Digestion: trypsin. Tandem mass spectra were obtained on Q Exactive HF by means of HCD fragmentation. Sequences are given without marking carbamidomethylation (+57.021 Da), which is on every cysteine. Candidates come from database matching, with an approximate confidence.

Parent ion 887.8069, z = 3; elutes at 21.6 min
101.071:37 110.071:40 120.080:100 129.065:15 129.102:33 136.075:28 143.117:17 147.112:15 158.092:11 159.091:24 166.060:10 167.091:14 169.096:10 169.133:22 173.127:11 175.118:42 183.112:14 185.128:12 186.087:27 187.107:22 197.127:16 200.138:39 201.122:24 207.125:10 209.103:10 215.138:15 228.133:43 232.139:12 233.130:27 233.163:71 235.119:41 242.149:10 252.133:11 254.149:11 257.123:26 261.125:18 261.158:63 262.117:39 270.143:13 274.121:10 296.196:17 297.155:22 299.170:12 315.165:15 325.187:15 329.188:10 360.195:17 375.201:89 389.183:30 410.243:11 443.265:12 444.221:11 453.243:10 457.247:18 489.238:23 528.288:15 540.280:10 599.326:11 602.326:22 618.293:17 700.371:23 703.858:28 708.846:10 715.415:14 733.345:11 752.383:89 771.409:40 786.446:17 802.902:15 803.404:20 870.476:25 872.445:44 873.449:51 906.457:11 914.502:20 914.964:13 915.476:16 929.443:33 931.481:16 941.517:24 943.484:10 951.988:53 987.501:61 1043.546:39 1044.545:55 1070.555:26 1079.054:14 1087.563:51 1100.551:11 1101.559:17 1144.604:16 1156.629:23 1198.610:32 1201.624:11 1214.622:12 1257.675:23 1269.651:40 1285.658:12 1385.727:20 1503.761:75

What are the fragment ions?
101.071 -> imm(Q), 110.071 -> imm(H), 120.080 -> imm(F), 129.065 -> int AG, 158.092 -> y1-17, 173.127 -> int LS-28, 175.118 -> y1, 183.112 -> int LS-18, 185.128 -> int LA, 186.087 -> int GQ, 197.127 -> int LT-18, 200.138 -> int NL-28, 201.122 -> int LS, 207.125 -> int PH-28, 209.103 -> int HA, 215.138 -> int LT, 228.133 -> int NL, 233.163 -> a2, 235.119 -> int PH, 242.149 -> int QL, 257.123 -> int AGQ, 261.158 -> b2, 262.117 -> int FN, 297.155 -> int NLS-18, 299.170 -> int GQL, 315.165 -> int NLS, 329.188 -> y3, 375.201 -> b3, 457.247 -> y5, 528.288 -> y6, 599.326 -> y7, 700.371 -> y8, 703.858 -> y15^2+, 752.383 -> y16^2+, 771.409 -> y9, 802.902 -> y17^2+, 803.404 -> y17^2+ isotope, 870.476 -> y10, 914.964 -> y19-17^2+, 941.517 -> y11, 943.484 -> y20-17^2+, 951.988 -> y20^2+, 987.501 -> y21^2+, 1070.555 -> y12, 1079.054 -> y23-17^2+, 1087.563 -> y23^2+, 1198.610 -> y13, 1269.651 -> y14, 1503.761 -> y16

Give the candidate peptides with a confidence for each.
LFNLSLAGQLTPHAQEAVATAAGAGPR
Confidence: 0.99

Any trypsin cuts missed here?
There are none.

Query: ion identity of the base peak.
The ion observed at m/z 120.080 is imm(F). It represents the immonium ion of phenylalanine.

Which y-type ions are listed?
y1, y3, y5, y6, y7, y8, y9, y10, y11, y12, y13, y14, y15, y16, y17, y20, y21 and y23.

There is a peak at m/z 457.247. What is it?
The ion y5 gives the peak at m/z 457.247; it corresponds to the last 5 residues (GAGPR), charge 1+.